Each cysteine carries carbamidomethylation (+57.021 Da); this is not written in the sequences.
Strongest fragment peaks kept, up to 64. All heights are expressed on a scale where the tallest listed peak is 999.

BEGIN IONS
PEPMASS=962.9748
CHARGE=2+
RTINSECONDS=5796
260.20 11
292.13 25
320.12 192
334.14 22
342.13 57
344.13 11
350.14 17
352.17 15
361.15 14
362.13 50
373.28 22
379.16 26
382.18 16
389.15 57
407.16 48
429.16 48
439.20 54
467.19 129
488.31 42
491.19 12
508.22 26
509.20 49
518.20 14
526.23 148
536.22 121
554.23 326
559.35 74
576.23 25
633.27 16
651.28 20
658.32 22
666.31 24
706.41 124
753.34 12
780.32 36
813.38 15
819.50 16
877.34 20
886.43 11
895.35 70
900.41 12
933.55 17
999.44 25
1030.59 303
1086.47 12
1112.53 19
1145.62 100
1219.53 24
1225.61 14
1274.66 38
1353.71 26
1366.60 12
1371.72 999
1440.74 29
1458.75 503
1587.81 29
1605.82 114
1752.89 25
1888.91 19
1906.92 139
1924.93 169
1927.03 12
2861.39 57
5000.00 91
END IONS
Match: DGFFSPEDPNLFADIIK 50%; or DGFFSPEDPNIFADIIK 50%
The I/L forms fit the peaks equally well.
Measured neutral mass: 1923.935 Da
Peaks accounted for for the first candidate: 260.20 y2 | 292.13 a3 | 320.12 b3 | 334.14 int(FAD) | 342.13 int(PED) | 352.17 int(GFF) | 373.28 y3 | 382.18 int(FFS) | 429.16 int(SPED) | 439.20 a4 | 467.19 b4 | 488.31 y4 | 526.23 a5 | 536.22 b5-H2O | 554.23 b5 | 559.35 y5 | 633.27 b6-H2O | 651.28 b6 | 658.32 int(PNLFAD) | 666.31 int(PEDPNL) | 706.41 y6 | 780.32 b7 | 819.50 y7 | 877.34 b8-H2O | 895.35 b8 | 933.55 y8 | 1030.59 y9 | 1145.62 y10 | 1219.53 b11 | 1274.66 y11 | 1353.71 y12-H2O | 1366.60 b12 | 1371.72 y12 | 1440.74 y13-H2O | 1458.75 y13 | 1587.81 y14-H2O | 1605.82 y14 | 1752.89 y15 | 1924.93 precursor

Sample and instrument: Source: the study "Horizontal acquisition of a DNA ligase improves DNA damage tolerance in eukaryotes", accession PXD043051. The sample was obtained from Adineta vaga. Sample details: material: whole animal soluble protein extract. Proteolysis: trypsin. The data come from timsTOF Pro.